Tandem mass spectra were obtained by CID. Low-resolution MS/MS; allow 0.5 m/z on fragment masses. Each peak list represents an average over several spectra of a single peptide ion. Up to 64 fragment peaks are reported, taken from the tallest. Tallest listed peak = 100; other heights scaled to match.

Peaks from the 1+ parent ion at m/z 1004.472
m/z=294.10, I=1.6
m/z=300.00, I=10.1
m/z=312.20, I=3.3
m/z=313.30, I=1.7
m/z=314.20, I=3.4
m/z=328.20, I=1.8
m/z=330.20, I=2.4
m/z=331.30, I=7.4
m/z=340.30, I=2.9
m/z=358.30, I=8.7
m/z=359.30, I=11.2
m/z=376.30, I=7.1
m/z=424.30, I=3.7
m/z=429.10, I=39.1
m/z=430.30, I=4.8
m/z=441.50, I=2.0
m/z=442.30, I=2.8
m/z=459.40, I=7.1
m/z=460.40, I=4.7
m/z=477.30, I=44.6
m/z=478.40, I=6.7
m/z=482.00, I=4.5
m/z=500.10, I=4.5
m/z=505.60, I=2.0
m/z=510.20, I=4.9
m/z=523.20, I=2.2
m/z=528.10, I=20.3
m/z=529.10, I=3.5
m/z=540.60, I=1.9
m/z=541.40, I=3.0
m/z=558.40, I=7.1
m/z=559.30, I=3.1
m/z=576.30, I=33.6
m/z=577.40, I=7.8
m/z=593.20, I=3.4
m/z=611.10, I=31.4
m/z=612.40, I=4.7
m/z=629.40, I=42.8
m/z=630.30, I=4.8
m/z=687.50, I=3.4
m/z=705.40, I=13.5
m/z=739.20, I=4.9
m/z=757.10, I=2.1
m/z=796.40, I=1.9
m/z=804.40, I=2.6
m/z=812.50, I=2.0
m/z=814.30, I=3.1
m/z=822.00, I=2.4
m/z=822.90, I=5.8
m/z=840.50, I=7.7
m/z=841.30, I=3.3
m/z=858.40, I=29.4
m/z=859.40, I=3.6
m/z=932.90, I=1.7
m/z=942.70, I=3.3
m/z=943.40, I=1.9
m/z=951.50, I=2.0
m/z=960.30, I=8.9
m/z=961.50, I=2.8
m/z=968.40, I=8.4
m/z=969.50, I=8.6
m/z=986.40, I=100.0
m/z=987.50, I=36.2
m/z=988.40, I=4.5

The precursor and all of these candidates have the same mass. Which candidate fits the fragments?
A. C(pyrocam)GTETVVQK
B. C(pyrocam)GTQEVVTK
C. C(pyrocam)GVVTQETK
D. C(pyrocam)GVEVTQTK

D, which is C(pyrocam)GVEVTQTK. The matched b and y ions number 2 for A, 5 for B, 7 for C and 11 for D.

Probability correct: 99%
Assignments: y(4) (477.30), y(5) (576.30), y(6) (705.40), b(3) (300.00), b(4) (429.10), b(5) (528.10), b(6) (629.40), b(8) (858.40), y(3)-H2O (358.30), y(3)-NH3 (359.30), b(6)-H2O (611.10), precursor-H2O (986.40), b(4) iso1 (430.30), y(4) iso1 (478.40), b(5) iso1 (529.10), y(5) iso1 (577.40), b(6) iso1 (630.30), b(8) iso1 (859.40)